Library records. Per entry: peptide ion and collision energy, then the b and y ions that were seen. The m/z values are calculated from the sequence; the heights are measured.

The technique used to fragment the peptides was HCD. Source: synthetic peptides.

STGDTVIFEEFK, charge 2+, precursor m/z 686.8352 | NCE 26
812.419, 100 = y6; 1184.583, 80 = y10;
189.087, 74 = b2; 699.335, 69 = y5;
911.487, 43 = y7; 1012.535, 30 = y8;
361.135, 29 = b4; 552.266, 22 = y4;
294.181, 21 = y2; 147.113, 19 = y1;
561.251, 17 = b6; 462.183, 16 = b5;
1127.562, 14 = y9; 423.224, 12 = y3;
643.319, 7 = y11++; 674.336, 6 = b7;
246.108, 4 = b3; 821.404, 4 = b8;
506.771, 2 = y8++

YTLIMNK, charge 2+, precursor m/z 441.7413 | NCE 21
618.364, 100 = y5; 265.118, 47 = b2;
719.412, 33 = y6; 505.280, 28 = y4;
392.196, 20 = y3; 261.156, 7 = y2;
309.686, 4 = y5++; 378.202, 4 = b3;
147.113, 3 = y1; 491.286, 3 = b4

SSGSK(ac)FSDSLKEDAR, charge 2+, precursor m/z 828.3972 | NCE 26
246.156, 100 = y2; 1410.638, 68 = b13;
1167.564, 61 = y10; 741.365, 59 = y13++;
1020.496, 59 = y9; 818.437, 26 = y7;
712.854, 24 = y12++; 490.226, 18 = y4;
618.321, 18 = y5; 933.464, 16 = y8;
489.230, 15 = b5; 669.338, 15 = y11++;
361.183, 8 = y3; 1337.670, 8 = y11;
784.881, 7 = y14++; 636.299, 6 = b6;
175.119, 5 = y1; 731.405, 4 = y6

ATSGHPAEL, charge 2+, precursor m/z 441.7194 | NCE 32
429.234, 100 = y4; 710.347, 83 = y7;
173.092, 49 = b2; 132.102, 47 = y1;
454.204, 22 = b5; 551.257, 19 = b6;
751.337, 19 = b8; 811.394, 19 = y8;
622.294, 14 = b7; 623.315, 12 = y6;
261.145, 11 = y2; 566.293, 10 = y5;
332.182, 5 = y3; 406.201, 3 = y8++

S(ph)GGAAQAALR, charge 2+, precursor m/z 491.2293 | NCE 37
700.410, 100 = y7; 629.373, 73 = y6;
558.336, 48 = y5; 430.277, 45 = y4;
175.119, 32 = y1; 282.049, 24 = b3;
225.027, 17 = b2; 359.240, 17 = y3;
757.432, 9 = y8; 814.453, 9 = y9;
288.203, 7 = y2; 353.086, 3 = b4;
279.672, 2 = y5++

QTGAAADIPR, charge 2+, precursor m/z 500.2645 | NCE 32
770.416, 100 = y8; 642.357, 86 = y6;
571.320, 83 = y5; 385.256, 77 = y3;
500.283, 52 = y4; 272.172, 36 = y2;
871.463, 19 = y9; 230.114, 16 = b2;
713.394, 16 = y7; 175.119, 11 = y1;
287.135, 3 = b3; 321.682, 3 = y6++;
358.172, 3 = b4; 429.209, 1 = b5

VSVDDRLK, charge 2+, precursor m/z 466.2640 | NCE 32
147.113, 100 = y1; 832.452, 97 = y7;
646.352, 76 = y5; 260.197, 62 = y2;
745.420, 61 = y6; 531.325, 45 = y4;
416.730, 36 = y7++; 187.108, 30 = b2;
373.214, 17 = y6++; 416.298, 12 = y3;
672.331, 5 = b6

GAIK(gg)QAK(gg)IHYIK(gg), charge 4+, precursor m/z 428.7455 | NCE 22
490.944, 100 = y9+++; 528.639, 63 = y10+++;
550.814, 48 = y7++; 552.318, 46 = y11+++;
129.066, 40 = b2; 410.231, 33 = y8+++;
515.296, 29 = y6++; 484.288, 27 = b4;
261.156, 25 = y1; 242.648, 21 = b4++;
242.150, 16 = b3; 537.303, 13 = y3;
726.410, 12 = b11++; 394.227, 11 = y5++;
614.844, 11 = y8++; 374.240, 9 = y2;
463.264, 7 = b7++; 669.867, 7 = b10++;
612.346, 6 = b5; 342.195, 5 = b6++;
367.545, 5 = y7+++

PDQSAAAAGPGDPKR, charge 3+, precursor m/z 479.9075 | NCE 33
335.188, 100 = y6++; 400.267, 95 = y3;
363.698, 68 = y7++; 669.368, 55 = y6;
726.389, 54 = y7; 341.146, 40 = b3;
570.252, 37 = b6; 572.315, 36 = y5;
641.289, 33 = b7; 797.426, 23 = y8;
213.087, 21 = b2; 200.637, 19 = y3++;
399.217, 19 = y8++; 175.119, 15 = y1;
499.215, 15 = b5; 428.178, 9 = b4;
434.735, 9 = y9++; 515.294, 9 = y4;
868.464, 9 = y9; 670.831, 7 = y14++;
470.254, 6 = y10++; 549.289, 6 = y12++;
939.501, 5 = y10; 286.661, 4 = y5++;
769.348, 4 = b9; 303.214, 3 = y2;
505.773, 3 = y11++; 712.326, 3 = b8;
1010.538, 2 = y11; 1097.570, 2 = y12;
258.150, 1 = y4++

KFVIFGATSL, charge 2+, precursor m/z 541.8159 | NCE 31
219.134, 100 = y2; 763.450, 55 = b7;
132.102, 46 = y1; 864.498, 44 = b8;
488.323, 27 = b4; 951.530, 24 = b9;
375.239, 21 = b3; 692.413, 20 = b6;
320.182, 14 = y3; 635.392, 14 = b5;
595.309, 13 = y6

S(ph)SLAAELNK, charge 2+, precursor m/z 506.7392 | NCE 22
645.357, 100 = y6; 574.320, 44 = y5;
368.122, 36 = b3; 503.282, 15 = y4;
758.441, 12 = y7; 379.724, 9 = y7++;
439.159, 8 = b4; 261.156, 7 = y2;
374.240, 7 = y3; 255.038, 5 = b2;
147.113, 4 = y1; 845.473, 4 = y8;
510.196, 2 = b5; 323.182, 1 = y6++

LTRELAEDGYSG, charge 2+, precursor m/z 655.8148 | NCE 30
985.495, 100 = b9; 163.071, 70 = y2;
1148.558, 49 = b10; 813.446, 25 = b7;
928.473, 23 = b8; 684.404, 19 = b6;
613.367, 15 = b5; 618.299, 12 = b11++;
493.251, 11 = b9++; 326.135, 6 = y3;
464.740, 5 = b8++; 500.283, 5 = b4;
371.240, 4 = b3; 215.139, 3 = b2;
407.227, 3 = b7++